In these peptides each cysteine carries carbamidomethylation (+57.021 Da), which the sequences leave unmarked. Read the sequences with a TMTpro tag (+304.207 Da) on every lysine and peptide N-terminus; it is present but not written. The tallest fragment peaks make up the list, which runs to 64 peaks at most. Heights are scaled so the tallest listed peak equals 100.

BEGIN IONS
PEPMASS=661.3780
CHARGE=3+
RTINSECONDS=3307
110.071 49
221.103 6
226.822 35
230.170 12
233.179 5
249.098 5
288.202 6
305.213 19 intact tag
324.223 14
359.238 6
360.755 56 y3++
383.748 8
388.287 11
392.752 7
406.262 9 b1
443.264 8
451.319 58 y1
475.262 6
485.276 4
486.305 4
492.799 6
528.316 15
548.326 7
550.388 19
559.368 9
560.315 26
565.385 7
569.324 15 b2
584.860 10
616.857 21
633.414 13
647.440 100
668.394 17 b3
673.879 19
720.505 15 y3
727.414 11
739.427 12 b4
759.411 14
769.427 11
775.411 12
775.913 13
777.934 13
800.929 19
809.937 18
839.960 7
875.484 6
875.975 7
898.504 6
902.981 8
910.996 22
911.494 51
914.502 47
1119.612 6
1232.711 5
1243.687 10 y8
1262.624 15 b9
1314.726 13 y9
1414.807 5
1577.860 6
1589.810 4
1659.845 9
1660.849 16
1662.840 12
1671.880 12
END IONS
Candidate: TYVAGTSYDLRK (prob. 0.99)
Modified residues: only the fixed ones
Calculated monoisotopic mass: 1981.1130 Da
Intensity explained: 23%
Backbone bonds with an ion: 6 of 11
From protein: Transketolase-like pyrimidine-binding domain-containing protein (Bd3475, Q6MHR5)
Position in protein: 525-536
Protein's organism: Bdellovibrio bacteriovorus
Neutral mass: 1981.112 Da
Stretches of unproven order: G5-D9, L10-R11

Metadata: The analysed material came from Bdellovibrio bacteriovorus HD100. Experimental condition: strain: HD100 and K-12 MG1655; material: cell pellet; genotype: wild type; medium: Ca/HEPES buffer. The proteins were cleaved with trypsin. Instrument used: Orbitrap Fusion Lumos.